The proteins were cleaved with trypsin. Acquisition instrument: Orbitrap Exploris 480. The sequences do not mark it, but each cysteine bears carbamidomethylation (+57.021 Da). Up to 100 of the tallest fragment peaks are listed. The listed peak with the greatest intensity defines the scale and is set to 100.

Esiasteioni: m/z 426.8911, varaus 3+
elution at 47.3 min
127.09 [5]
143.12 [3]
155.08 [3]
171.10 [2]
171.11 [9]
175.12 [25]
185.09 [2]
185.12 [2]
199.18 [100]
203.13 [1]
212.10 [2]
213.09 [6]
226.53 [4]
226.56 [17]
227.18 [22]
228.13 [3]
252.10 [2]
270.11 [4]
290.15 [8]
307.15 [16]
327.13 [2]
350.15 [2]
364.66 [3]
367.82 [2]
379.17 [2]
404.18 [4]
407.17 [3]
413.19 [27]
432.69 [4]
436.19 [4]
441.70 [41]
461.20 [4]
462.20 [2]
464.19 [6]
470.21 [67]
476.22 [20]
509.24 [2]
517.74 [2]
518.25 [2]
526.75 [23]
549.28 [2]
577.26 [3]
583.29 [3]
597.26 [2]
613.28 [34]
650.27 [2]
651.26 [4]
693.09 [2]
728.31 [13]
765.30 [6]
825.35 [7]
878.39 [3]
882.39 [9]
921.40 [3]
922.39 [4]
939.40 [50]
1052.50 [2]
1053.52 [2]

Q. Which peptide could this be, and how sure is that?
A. IIIGGPDHWDR
Certainty: 0.99

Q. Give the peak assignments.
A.
127.09  GP-CO internal
143.12  IG-CO internal
155.08  GP internal
171.11  IG internal
175.12  y1
185.09  PD-CO internal
199.18  a2
212.10  GGP internal
213.09  PD internal
227.18  b2
228.13  IGG internal
270.11  GPD internal
290.15  y2
307.15  y4++
327.13  GGPD internal
350.15  PDH internal
364.66  y5++
404.18  y6-H2O++
407.17  GPDH internal
413.19  y6++
432.69  y7-H2O++
441.70  y7++
461.20  y8-H2O++
470.21  y8++
476.22  y3
526.75  y9++
583.29  y10++
613.28  y4
651.26  PDHWD internal
728.31  y5
882.39  y7
921.40  y8-H2O
922.39  y8-NH3
939.40  y8

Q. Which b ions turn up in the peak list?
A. b2.

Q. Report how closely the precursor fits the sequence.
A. The theoretical m/z is 426.8912, which gives an error of -0.2 ppm.

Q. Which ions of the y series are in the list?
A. y1, y2, y3, y4, y5, y6, y7, y8, y9 and y10.

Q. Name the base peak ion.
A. m/z 199.18 is a2: the first 2 residues (II), charge 1+, minus CO.